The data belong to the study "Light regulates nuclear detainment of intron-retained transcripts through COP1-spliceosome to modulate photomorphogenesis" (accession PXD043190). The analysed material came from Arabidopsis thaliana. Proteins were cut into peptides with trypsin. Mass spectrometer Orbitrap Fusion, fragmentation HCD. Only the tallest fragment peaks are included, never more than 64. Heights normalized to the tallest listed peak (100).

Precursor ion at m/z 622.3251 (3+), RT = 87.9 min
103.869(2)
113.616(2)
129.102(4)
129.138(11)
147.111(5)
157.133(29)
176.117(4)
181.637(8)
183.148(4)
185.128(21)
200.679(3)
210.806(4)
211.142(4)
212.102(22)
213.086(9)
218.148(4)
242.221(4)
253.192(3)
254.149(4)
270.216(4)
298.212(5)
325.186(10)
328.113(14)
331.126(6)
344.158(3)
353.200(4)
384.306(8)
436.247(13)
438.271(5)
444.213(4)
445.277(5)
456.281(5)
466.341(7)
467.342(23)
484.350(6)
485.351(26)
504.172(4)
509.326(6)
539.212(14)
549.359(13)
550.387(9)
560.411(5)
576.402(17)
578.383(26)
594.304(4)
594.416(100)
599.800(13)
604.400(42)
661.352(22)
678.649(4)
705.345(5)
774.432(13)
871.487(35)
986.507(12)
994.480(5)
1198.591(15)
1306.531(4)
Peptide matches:
#1 ALLSAPNPDDPLSENIAK (0.99)
Matched intensity: 38%; Cleavages seen: 11 of 17; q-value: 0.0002; Precursor neutral mass: 1863.953 Da; Termini: one end was not made by the enzyme
Assigned peaks: y1-H2O = 129.102 | y1 = 147.111 | a2 = 157.133 | b2 = 185.128 | y2 = 218.148 | a3 = 270.216 | b3 = 298.212 | internal PDD = 328.113 | internal SEN = 331.126 | y8 2+ = 436.247 | b5-H2O = 438.271 | y4 = 445.277 | b5 = 456.281 | internal PNPDD = 539.212 | y11 2+ = 599.800 | y6 = 661.352 | y13 2+ = 705.345 | y7 = 774.432 | y8 = 871.487 | y9 = 986.507 | b10 = 994.480 | y11 = 1198.591